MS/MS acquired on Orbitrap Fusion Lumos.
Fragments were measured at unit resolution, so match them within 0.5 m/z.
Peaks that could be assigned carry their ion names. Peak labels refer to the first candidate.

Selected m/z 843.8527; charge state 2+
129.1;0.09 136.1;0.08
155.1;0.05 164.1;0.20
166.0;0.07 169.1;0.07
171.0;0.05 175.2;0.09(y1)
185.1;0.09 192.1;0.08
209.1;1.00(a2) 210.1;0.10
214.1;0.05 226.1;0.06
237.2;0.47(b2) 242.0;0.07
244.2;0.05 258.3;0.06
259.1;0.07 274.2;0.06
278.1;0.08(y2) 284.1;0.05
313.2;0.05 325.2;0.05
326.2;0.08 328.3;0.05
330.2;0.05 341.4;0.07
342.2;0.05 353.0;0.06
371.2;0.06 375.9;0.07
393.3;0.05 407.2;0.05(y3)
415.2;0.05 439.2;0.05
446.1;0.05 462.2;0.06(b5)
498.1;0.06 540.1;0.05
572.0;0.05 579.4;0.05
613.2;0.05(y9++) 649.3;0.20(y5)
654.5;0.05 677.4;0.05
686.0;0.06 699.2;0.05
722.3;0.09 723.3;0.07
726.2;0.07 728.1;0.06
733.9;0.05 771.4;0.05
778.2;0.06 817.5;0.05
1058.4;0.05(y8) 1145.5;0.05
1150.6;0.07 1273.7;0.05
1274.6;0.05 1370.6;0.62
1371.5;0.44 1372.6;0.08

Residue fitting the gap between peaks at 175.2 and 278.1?
They sit 102.9 apart, and that matches cysteine (C) (residue mass 103.0).

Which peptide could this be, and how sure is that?
  HVPGAS(+79.97)FFDIEECR (prob. 99%)

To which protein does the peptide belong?
Thiosulfate sulfurtransferase (Tst, P24329), residues 52 to 65.

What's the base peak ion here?
The ion a2 gives the peak at m/z 209.1; it corresponds to the first 2 residues (HV), charge 1+, minus CO.